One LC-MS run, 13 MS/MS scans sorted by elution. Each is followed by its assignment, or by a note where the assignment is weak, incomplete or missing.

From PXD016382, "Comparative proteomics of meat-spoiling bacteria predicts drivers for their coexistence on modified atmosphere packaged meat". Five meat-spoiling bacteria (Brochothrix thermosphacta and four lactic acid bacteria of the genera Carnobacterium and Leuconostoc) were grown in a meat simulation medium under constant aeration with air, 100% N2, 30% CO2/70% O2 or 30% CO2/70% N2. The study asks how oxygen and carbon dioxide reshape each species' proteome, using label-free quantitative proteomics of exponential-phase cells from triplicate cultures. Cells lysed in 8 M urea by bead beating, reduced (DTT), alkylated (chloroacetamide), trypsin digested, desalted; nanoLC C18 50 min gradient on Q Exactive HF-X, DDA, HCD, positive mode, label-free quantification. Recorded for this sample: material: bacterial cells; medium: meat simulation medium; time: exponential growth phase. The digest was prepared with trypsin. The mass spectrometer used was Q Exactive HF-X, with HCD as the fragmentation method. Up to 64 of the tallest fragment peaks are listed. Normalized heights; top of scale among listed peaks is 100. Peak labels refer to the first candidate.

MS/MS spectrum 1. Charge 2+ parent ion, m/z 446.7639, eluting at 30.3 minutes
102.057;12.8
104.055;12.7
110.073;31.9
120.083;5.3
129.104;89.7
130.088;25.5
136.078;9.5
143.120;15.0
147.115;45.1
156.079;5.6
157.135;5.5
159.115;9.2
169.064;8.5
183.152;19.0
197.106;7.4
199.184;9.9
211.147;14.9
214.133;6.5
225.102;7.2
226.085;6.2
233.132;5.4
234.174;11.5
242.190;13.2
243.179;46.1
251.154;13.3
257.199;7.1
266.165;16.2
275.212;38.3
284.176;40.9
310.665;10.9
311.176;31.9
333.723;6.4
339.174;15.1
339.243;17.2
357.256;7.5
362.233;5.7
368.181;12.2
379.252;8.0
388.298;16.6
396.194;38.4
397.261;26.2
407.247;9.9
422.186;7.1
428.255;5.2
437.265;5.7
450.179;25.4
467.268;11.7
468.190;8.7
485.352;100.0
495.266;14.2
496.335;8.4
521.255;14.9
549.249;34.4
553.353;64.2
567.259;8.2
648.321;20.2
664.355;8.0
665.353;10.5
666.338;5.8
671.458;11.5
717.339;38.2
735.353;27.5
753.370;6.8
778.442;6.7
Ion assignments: nothing assigned
Match: no peptide assigned

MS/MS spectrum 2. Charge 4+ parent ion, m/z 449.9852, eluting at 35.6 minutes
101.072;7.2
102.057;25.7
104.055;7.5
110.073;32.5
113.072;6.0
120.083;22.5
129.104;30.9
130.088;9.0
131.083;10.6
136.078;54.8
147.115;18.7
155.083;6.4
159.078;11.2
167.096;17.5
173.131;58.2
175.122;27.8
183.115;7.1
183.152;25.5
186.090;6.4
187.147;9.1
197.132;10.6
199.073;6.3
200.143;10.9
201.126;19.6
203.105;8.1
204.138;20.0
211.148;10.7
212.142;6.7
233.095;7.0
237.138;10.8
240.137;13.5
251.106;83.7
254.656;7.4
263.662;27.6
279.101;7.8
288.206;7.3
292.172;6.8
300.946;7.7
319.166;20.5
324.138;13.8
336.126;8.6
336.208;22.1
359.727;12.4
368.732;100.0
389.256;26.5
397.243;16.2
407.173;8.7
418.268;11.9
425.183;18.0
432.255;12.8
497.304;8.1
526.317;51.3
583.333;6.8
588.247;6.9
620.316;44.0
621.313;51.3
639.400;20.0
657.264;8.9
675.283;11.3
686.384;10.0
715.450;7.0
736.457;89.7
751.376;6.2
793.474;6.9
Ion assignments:
ion	m/z
y1 +R	175.12
y2 +L	288.21
y3 +T	389.26
y4 +H	526.32
y4++	263.66
y5 +L	639.40
y6 +P	736.46
y6++	368.73
y7++ +V	418.27
y9++ +GT	497.30
b1 +(+57.02)-T	159.08
b3 +EH	425.18
b4 +Y	588.25
b5 +S	675.28
y4-H2O++	254.66
y6-H2O++	359.73
b3-H2O	407.17
b5-H2O	657.26
a1	131.08
int TV-CO	173.13
int TV-H2O	183.12
int PL-CO	183.15
int VP	197.13
int TV	201.13
int PL	211.15
int YS-H2O	233.10
int YS	251.11
imm(E)	102.06
imm(H)	110.07
imm(Y)	136.08
Match: (+57.02)-TEHYSEGTVPLHTLR
Certainty: 0.60
Next best: TEH(+57.02)YSEGTVPLHTLR (prob. 0.15)
Positional isomers that this scan does not fully resolve.

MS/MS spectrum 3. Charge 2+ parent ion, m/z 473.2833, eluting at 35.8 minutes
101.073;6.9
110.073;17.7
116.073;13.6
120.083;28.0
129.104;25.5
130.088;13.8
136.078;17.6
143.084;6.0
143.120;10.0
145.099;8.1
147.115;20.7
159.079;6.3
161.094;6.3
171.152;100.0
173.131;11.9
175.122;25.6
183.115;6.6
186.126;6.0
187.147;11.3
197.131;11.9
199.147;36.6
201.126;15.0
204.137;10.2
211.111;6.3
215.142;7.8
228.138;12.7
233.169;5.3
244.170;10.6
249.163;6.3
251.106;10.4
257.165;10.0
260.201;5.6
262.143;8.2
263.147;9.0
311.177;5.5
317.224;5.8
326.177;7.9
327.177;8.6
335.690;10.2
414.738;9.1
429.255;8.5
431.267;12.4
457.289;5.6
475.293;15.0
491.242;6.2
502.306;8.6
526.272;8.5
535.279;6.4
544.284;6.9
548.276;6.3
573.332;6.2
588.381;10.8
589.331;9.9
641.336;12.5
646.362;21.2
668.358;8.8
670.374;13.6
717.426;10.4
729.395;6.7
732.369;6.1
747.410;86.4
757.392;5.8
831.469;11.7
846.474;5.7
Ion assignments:
ion	m/z
y1 +K	147.12
y2 +L	260.20
y5 +GGT	475.29
y6 +I	588.38
y7 +E	717.43
y8 +N	831.47
b2 +IN	228.14
y1-H2O	129.10
y1-NH3	130.09
y4-NH3++	201.13
b2-NH3	211.11
Match: INEIGGTLK via the M+1 peak
Certainty: 0.90

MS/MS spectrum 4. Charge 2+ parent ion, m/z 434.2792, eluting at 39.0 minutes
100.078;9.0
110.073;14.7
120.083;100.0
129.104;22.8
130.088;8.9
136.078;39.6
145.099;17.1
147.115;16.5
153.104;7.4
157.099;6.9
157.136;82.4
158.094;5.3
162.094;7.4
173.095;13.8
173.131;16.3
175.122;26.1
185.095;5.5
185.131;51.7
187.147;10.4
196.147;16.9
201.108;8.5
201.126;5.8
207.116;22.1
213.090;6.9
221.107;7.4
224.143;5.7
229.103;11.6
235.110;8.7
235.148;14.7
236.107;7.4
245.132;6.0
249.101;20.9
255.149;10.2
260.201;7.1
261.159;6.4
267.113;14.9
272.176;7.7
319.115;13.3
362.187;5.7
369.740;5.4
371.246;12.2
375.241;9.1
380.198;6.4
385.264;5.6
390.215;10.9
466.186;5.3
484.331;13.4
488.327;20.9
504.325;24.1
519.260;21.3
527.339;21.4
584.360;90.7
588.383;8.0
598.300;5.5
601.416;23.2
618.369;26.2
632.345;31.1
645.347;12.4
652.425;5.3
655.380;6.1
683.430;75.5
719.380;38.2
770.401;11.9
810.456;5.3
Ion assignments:
ion	m/z
y1 +R	175.12
y2 +P	272.18
y3 +V	371.25
y5 +GV	527.34
y6 +G	584.36
y7 +V	683.43
b2 +AI	185.13
y1-NH3	158.09
y2-NH3	255.15
a2	157.14
Match: AIVGGVVPR
Certainty: 0.99

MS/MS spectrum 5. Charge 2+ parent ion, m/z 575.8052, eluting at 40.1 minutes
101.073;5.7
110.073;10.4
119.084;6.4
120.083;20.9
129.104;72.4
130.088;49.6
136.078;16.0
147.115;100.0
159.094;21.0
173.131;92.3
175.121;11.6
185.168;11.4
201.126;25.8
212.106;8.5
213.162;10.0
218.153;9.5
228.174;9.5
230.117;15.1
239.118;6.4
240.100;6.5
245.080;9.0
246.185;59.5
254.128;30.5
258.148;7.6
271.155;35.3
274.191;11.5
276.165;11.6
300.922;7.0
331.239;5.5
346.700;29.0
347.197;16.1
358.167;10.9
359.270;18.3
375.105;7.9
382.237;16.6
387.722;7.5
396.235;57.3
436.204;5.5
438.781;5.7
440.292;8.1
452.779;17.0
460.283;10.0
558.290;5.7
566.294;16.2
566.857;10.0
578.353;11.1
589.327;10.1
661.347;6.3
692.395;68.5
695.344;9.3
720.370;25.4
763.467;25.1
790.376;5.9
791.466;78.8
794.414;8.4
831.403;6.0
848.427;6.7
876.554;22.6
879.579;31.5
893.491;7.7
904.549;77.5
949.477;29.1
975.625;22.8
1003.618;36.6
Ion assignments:
ion	m/z
y1 +K	147.12
y3 +AE	347.20
y4 +L	460.28
y5 +E	589.33
y6 +M	720.37
y7 +Q	848.43
y8 +T	949.48
b2 +SI	201.13
y1-H2O	129.10
y1-NH3	130.09
y2-H2O	258.15
y7-NH3	831.40
a2	173.13
parent-H2O++	566.29
imm(Q)	101.07
Match: SITQMELAEK via the M+1 peak
Certainty: 0.99

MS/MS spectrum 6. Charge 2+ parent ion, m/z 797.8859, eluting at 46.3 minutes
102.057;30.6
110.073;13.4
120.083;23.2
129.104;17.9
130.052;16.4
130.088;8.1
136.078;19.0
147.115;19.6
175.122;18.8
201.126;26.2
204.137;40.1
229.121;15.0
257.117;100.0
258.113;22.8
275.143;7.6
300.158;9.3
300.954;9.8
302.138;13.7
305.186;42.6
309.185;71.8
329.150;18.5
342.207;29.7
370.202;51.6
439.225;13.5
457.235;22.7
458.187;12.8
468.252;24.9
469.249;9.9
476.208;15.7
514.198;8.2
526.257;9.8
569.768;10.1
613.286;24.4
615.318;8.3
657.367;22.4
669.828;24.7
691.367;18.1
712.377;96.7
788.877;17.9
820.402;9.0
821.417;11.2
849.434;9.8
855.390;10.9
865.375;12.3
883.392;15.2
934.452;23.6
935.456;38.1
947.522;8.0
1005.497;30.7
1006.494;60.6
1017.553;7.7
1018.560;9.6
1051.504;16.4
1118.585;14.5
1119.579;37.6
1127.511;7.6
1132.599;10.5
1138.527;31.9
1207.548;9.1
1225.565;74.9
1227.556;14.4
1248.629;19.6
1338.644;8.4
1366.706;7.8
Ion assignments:
ion	m/z
y1 +K	147.12
y2 +G	204.14
y3 +T	305.19
y4 +Y	468.25
y5 +F	615.32
y6 +P	712.38
y7 +H	849.43
y9 +DS	1051.50
y10 +S	1138.53
y10++	569.77
y11 +S	1225.57
y11++	613.29
y12 +I	1338.64
y12++	669.83
b2 +(+27.99)-VE	257.12
b3 +I	370.20
b4 +S	457.24
b8	883.39
b10 +PF	1127.51
y1-H2O	129.10
y1-NH3	130.09
y11-H2O	1207.55
b4-H2O	439.23
b5-H2O	526.26
b8-H2O	865.38
a2	229.12
a3	342.21
a8	855.39
parent-H2O++	788.88
int IS	201.13
imm(E)	102.06
imm(H)	110.07
imm(F)	120.08
imm(Y)	136.08
Match: (+27.99)-VEISSDSHPFYTGK
Certainty: 0.85

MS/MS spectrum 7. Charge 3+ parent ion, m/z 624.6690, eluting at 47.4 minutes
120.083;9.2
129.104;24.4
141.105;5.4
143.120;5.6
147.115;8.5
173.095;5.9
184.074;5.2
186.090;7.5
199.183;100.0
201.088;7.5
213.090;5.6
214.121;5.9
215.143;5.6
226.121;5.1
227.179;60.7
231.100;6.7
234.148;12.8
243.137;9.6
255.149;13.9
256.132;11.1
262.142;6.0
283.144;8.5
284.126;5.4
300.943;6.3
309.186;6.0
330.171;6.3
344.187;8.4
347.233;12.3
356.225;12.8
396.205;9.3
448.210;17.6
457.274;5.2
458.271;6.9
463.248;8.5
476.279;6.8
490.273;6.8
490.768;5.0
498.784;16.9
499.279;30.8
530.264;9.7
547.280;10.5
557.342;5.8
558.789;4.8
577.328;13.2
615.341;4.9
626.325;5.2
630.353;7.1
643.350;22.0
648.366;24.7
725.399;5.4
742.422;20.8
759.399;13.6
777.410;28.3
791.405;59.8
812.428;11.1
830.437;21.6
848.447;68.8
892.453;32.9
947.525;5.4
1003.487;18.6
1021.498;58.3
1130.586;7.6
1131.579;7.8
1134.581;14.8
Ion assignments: nothing assigned
Match: unknown

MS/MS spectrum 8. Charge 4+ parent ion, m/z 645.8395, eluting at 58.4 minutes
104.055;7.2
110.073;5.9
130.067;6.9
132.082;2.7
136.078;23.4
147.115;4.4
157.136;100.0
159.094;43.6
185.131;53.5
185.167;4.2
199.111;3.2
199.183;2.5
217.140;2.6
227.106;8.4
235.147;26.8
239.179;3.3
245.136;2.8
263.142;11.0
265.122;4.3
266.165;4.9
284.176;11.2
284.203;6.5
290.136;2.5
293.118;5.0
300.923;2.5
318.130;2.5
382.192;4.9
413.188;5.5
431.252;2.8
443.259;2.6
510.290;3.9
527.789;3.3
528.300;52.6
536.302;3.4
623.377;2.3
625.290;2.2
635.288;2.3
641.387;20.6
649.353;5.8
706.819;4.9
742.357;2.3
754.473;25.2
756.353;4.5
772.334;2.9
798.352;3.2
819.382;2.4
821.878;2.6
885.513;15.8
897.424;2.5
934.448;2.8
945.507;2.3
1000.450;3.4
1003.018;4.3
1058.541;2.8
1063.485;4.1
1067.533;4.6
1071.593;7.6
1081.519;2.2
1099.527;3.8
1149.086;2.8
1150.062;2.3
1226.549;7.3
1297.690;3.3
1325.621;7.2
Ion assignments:
ion	m/z
y1 +K	147.12
y2 +H	284.18
y3 +F	431.25
y4 +P	528.30
y5 +L	641.39
y6 +L	754.47
y7 +M	885.51
y7++	443.26
y8 +W	1071.59
y8++	536.30
y10 +PE	1297.69
y10++	649.35
y16++	945.51
y17++ +N(+0.98)	1003.02
y18++ +E	1067.53
b2 +AI	185.13
b3 +V	284.20
b20++	1149.09
y2-H2O	266.17
y4-H2O	510.29
y8-NH3++	527.79
y18-H2O++	1058.54
a2	157.14
int TP	199.11
int ML-CO	217.14
int PE	227.11
int VY-CO	235.15
int ML	245.14
int VY	263.14
int YE-CO	265.12
int WM-CO	290.14
int YE	293.12
int WM	318.13
int PFH	382.19
int PEW	413.19
imm(M)	104.06
imm(H)	110.07
imm(Y)	136.08
imm(W)	159.09
Match: AIVYEN(+0.98)GPHVTTPEWMLLPFHK
Certainty: 0.98

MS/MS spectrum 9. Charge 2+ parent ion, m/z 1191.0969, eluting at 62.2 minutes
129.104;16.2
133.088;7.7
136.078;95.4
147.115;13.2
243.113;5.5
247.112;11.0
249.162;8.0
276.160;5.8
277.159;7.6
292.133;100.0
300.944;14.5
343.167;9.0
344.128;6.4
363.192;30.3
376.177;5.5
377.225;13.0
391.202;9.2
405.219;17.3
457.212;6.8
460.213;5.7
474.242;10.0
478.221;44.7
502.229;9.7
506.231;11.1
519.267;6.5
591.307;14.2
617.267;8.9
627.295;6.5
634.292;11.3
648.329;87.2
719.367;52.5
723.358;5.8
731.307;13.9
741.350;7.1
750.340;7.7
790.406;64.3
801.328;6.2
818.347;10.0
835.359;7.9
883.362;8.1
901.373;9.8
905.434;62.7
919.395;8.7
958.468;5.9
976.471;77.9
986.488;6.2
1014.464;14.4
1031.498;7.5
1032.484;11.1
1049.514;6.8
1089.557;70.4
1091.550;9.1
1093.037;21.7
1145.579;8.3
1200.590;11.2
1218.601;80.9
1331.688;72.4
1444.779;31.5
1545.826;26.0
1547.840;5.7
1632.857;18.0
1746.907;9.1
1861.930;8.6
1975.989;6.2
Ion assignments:
ion	m/z
y1 +K	147.12
y2 +E	276.16
y3 +S	363.19
y4 +D	478.22
y5 +L	591.31
y6 +G	648.33
y7 +A	719.37
y8 +A	790.41
y9 +D	905.43
y10 +A	976.47
y11 +L	1089.56
y12 +E	1218.60
y13 +L	1331.69
y14 +L	1444.78
y15 +T	1545.83
y16 +S	1632.86
y17 +N	1746.91
y18 +D	1861.93
y19 +N	1975.99
b3 +GAY	292.13
b4 +L	405.22
b5 +N	519.27
b6 +D	634.29
b10	1049.51
y1-H2O	129.10
y4-H2O	460.21
y10-H2O	958.47
y12-H2O	1200.59
b6-NH3	617.27
b7-NH3	731.31
b8-NH3	818.35
b9-NH3	919.40
b10-H2O	1031.50
b10-NH3	1032.48
a4	377.23
int YL-CO	249.16
int YL	277.16
int LND	343.17
int NDN	344.13
int YLN	391.20
int LNDN	457.21
int YLND	506.23
imm(Y)	136.08
Match: GAYLNDNSTLLELADAAGLDSEK via the M+1 peak
Certainty: 0.99

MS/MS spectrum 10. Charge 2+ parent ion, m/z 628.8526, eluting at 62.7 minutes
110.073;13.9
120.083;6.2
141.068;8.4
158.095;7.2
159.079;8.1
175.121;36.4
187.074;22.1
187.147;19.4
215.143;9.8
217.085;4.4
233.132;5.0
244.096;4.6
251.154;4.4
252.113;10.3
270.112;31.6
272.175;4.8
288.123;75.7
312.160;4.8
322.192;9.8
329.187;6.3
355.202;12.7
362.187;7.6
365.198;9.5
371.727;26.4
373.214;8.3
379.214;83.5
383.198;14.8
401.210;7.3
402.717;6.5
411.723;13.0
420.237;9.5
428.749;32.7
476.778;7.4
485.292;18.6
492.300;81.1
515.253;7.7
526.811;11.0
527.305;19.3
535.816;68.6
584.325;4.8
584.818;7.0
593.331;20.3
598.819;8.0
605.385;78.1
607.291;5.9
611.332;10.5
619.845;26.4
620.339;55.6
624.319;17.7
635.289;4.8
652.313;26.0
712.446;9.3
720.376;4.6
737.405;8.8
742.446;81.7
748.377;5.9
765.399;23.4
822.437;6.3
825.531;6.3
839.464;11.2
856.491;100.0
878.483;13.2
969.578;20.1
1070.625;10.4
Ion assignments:
ion	m/z
y1 +R	175.12
y2 +F	322.19
y3 +G	379.21
y4 +I	492.30
y5 +L	605.39
y6 +H	742.45
y6++	371.73
y7 +N	856.49
y7++	428.75
y8 +L	969.58
y8++	485.29
y9 +T	1070.63
y9++	535.82
y10++ +D	593.33
b2 +AD	187.07
b3 +T	288.12
b4 +L	401.21
b5 +N	515.25
b6 +H	652.31
b7 +L	765.40
b8 +I	878.48
y1-NH3	158.10
y3-NH3	362.19
y7-NH3	839.46
y7-NH3++	420.24
y8-NH3++	476.78
y9-H2O++	526.81
y9-NH3++	527.31
y10-H2O++	584.33
y10-NH3++	584.82
b3-H2O	270.11
b6-NH3	635.29
b7-NH3	748.38
a2	159.08
a4	373.21
a6	624.32
a7	737.41
parent-H2O++	619.85
parent-NH3++	620.34
int TL-CO	187.15
int TL	215.14
int DT	217.09
int HL	251.15
int NH	252.11
int TLN	329.19
int LNH	365.20
imm(H)	110.07
imm(F)	120.08
Match: ADTLNHLIGFR
Certainty: 0.99

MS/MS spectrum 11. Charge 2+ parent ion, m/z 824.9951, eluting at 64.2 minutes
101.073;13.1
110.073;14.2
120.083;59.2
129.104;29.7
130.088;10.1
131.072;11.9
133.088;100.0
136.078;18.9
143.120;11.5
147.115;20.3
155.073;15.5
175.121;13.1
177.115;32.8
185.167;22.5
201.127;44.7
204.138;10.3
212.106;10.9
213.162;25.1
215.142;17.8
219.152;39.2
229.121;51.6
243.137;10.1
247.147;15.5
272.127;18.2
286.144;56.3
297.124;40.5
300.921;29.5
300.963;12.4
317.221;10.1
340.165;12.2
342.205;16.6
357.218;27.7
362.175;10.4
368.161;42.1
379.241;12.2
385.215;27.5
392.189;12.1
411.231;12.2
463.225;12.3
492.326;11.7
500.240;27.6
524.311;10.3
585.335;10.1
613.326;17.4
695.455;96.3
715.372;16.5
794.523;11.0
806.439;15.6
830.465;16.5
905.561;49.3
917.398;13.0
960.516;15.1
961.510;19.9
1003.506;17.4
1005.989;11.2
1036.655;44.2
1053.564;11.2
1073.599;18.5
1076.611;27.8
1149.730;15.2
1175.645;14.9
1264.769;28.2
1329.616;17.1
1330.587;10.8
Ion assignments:
ion	m/z
y1 +K	147.12
y2 +G	204.14
y3 +I	317.22
y7	695.46
y8 +V	794.52
y10 +IT(+27.99)	1036.66
y11 +I	1149.73
y12 +D	1264.77
b2 +DI	229.12
b3 +G	286.14
b4 +V	385.22
b5 +D	500.24
b6 +I	613.33
y1-H2O	129.10
y1-NH3	130.09
y9-H2O	905.56
a2	201.13
a4	357.22
a6	585.34
int GVD	272.13
int DII	342.21
int PPAI	379.24
int PPAII	492.33
Match: DIGVDIIT(+27.99)VPPAIIGK
Certainty: 0.90

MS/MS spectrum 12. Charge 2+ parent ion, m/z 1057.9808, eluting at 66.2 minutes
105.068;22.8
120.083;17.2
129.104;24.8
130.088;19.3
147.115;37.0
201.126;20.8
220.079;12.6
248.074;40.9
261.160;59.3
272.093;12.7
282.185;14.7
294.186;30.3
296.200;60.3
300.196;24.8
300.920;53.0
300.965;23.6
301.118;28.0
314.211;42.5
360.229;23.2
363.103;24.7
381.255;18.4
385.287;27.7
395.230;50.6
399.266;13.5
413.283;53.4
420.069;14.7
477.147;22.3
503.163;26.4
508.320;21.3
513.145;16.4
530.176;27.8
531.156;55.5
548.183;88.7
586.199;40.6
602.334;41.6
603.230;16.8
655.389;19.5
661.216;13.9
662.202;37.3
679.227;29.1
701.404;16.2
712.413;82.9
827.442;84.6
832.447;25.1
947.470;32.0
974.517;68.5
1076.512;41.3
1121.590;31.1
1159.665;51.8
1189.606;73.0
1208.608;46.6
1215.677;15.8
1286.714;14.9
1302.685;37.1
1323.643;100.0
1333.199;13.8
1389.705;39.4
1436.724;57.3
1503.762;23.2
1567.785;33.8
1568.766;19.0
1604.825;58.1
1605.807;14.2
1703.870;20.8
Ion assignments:
ion	m/z
y1 +K	147.12
y2 +F	294.19
y3 +T	395.23
y4 +I	508.32
y5 +F	655.39
y6 +G	712.41
y7 +N(+0.98)	827.44
y8 +F	974.52
y9 +F	1121.59
y10 +S	1208.61
y11 +D	1323.64
y12 +I	1436.72
y13 +M	1567.79
b2 +SC(+57.02)	248.07
b3 +D	363.10
b4 +N	477.15
b5 +A	548.18
b6 +M	679.23
y1-H2O	129.10
y1-NH3	130.09
b5-H2O	530.18
b5-NH3	531.16
b6-H2O	661.22
b6-NH3	662.20
a2	220.08
int DNA	301.12
imm(F)	120.08
Match: SC(+57.02)DNAMIDSFFN(+0.98)GFITFK
Certainty: 0.99

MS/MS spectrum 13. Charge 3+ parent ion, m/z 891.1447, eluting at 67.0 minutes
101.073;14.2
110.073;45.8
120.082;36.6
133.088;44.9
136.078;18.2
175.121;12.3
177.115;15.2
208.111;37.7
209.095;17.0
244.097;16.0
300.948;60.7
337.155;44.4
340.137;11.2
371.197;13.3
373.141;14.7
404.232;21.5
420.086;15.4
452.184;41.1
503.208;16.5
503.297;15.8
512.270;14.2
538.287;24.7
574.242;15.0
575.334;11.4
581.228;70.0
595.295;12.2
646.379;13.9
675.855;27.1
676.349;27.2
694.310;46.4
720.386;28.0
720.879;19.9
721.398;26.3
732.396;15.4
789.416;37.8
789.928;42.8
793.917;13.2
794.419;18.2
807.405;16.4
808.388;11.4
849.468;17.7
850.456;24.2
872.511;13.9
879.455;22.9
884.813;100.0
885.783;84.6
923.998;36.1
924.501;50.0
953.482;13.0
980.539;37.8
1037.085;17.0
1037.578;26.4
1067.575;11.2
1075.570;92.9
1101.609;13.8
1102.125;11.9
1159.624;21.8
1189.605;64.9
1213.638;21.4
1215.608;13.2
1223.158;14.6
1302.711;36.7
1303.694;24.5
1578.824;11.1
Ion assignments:
ion	m/z
y1 +R	175.12
y4 +GTA	404.23
y5 +V	503.30
y7 +FA	721.40
y8 +Q	849.47
y10 +PE	1075.57
y10++	538.29
y11 +N	1189.61
y11++	595.30
y12 +L	1302.71
y13++ +H	720.39
y14++ +F	793.92
y15++ +L	850.46
y16++ +F	924.00
y17++ +L	980.54
y18++ +L	1037.09
y19++ +E	1101.61
y21++ +QD	1223.16
b2-H2O	208.11
b2-NH3	209.10
b3-NH3	337.16
b4-NH3	452.18
b5-NH3	581.23
b6-NH3	694.31
b7-NH3	807.41
b8-H2O	953.48
b9-NH3	1067.58
b10-H2O	1213.64
b11-H2O++	675.86
b11-NH3++	676.35
b12-H2O++	732.40
b13-NH3	1578.82
b13-H2O++	789.42
a1	101.07
parent-H2O+++	884.81
int QD	244.10
int QDE	373.14
int FHLN	512.27
imm(H)	110.07
imm(F)	120.08
y14++ isotope	794.42
y16++ isotope	924.50
y18++ isotope	1037.58
Match: QPQDELLFLFHLNPEQFAVGTAR via the M+1 peak
Certainty: 0.95